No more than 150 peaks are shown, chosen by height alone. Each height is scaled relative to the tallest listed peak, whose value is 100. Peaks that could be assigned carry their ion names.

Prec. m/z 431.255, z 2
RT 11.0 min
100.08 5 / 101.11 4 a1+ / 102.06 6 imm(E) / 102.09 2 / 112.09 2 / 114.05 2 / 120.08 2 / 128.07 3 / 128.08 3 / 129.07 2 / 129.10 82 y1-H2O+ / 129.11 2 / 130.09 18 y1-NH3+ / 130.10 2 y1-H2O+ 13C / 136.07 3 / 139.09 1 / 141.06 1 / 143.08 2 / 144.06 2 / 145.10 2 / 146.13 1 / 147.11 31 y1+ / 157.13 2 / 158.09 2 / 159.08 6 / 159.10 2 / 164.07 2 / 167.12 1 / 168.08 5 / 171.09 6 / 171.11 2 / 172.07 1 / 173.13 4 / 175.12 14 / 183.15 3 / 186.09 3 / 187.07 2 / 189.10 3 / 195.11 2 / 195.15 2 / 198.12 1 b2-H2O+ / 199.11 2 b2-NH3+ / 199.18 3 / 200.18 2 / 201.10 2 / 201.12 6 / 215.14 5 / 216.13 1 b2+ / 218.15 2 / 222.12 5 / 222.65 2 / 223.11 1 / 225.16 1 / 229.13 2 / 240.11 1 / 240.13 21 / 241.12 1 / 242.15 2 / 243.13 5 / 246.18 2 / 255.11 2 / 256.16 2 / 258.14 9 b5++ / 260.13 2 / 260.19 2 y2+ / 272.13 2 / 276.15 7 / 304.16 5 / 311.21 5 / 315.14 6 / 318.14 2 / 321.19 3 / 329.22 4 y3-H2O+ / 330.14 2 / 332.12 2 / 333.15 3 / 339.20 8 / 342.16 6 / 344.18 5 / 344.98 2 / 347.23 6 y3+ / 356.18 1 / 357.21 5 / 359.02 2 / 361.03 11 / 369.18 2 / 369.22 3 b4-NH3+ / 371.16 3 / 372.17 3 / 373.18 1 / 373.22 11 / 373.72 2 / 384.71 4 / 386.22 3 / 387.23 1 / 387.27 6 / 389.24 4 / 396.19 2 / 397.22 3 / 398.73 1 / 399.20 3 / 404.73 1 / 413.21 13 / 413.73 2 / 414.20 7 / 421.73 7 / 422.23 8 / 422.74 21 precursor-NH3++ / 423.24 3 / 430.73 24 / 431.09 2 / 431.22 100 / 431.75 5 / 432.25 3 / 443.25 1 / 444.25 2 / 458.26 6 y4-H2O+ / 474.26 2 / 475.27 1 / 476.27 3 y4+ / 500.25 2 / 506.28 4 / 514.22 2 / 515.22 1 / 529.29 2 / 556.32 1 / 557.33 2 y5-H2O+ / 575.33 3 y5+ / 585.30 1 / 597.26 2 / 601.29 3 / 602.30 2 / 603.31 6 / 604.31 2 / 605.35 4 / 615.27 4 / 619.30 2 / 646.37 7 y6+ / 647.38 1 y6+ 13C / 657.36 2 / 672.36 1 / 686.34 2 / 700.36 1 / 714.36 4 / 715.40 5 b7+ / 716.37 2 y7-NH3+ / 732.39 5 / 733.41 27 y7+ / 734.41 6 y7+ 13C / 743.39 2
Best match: KSAVESLK (very high)
PTMs: none
Chemical formula: C37H68N10O13
Theoretical neutral mass: 860.4967 Da
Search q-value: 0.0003
Protein: Cyanate hydratase (CYN, A0A176VHU2)
Location: 50-57
Measured neutral mass: 860.495 Da

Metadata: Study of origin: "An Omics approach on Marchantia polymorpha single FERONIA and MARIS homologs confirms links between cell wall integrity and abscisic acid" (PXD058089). The sample was obtained from Marchantia polymorpha. Sample conditions: run type: fraction series; material: thallus with rhizoids; pooled conditions: Tak-1, Tak-2, Mpfer-1, Mpmri-1; extract: strong cation exchange fractionation; fraction: SCX fraction 7. enzyme=trypsin. Data were collected with HCD fragmentation on Q Exactive Plus.